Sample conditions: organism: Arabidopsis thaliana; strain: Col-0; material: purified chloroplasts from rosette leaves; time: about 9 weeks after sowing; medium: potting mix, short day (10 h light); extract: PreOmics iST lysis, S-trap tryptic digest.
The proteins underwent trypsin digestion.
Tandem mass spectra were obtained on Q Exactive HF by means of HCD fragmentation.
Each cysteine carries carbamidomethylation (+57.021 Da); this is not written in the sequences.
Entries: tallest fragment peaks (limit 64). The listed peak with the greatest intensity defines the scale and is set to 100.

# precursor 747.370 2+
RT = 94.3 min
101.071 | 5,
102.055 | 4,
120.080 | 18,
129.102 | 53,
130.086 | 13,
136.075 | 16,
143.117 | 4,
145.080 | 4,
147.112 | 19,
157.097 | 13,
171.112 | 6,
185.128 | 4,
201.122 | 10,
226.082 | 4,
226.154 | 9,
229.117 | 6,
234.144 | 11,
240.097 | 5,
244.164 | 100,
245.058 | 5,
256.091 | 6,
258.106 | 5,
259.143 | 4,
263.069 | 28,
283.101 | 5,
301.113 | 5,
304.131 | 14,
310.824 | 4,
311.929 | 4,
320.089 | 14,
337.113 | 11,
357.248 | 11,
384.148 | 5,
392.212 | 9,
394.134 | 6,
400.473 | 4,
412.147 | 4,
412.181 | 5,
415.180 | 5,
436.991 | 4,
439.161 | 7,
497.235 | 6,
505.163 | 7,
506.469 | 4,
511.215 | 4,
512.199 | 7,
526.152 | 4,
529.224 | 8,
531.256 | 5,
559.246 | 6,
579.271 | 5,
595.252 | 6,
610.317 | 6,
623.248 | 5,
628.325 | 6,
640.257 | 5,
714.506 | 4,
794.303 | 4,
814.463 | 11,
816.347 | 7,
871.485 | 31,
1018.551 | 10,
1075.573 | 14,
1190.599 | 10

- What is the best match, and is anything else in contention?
  1. GVM[Oxidation]DGFGGADLTIPK (99%)

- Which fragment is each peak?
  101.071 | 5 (none),
102.055 | 4 (none),
120.080 | 18 (imm F),
129.102 | 53 (a2),
130.086 | 13 (y1-NH3),
136.075 | 16 (none),
143.117 | 4 (none),
145.080 | 4 (none),
147.112 | 19 (y1),
157.097 | 13 (b2),
171.112 | 6 (none),
185.128 | 4 (none),
201.122 | 10 (int. DL-CO),
226.082 | 4 (none),
226.154 | 9 (y2-H2O),
229.117 | 6 (int. DL),
234.144 | 11 (none),
240.097 | 5 (none),
244.164 | 100 (y2),
245.058 | 5 (none),
256.091 | 6 (none),
258.106 | 5 (none),
259.143 | 4 (none),
263.069 | 28 (int. M[Oxidation]D),
283.101 | 5 (none),
301.113 | 5 (int. GGAD),
304.131 | 14 (b3),
310.824 | 4 (none),
311.929 | 4 (none),
320.089 | 14 (int. M[Oxidation]DG),
337.113 | 11 (none),
357.248 | 11 (y3),
384.148 | 5 (none),
392.212 | 9 (none),
394.134 | 6 (none),
400.473 | 4 (none),
412.147 | 4 (none),
412.181 | 5 (b5-CH4SO),
415.180 | 5 (none),
436.991 | 4 (none),
439.161 | 7 (none),
497.235 | 6 (none),
505.163 | 7 (none),
506.469 | 4 (none),
511.215 | 4 (none),
512.199 | 7 (none),
526.152 | 4 (none),
529.224 | 8 (none),
531.256 | 5 (none),
559.246 | 6 (b6-CH4SO),
579.271 | 5 (none),
595.252 | 6 (a6),
610.317 | 6 (none),
623.248 | 5 (b6),
628.325 | 6 (none),
640.257 | 5 (none),
714.506 | 4 (none),
794.303 | 4 (none),
814.463 | 11 (y8),
816.347 | 7 (none),
871.485 | 31 (y9),
1018.551 | 10 (y10),
1075.573 | 14 (y11),
1190.599 | 10 (y12)

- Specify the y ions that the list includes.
  y1, y2, y3, y8, y9, y10, y11 and y12.

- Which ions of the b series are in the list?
  b2, b3 and b6.

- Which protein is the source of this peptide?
  At5g45170 (At5g45170, Q6NMA9, Arabidopsis thaliana), residues 351 to 365; it is shared, with other genes numbering 4.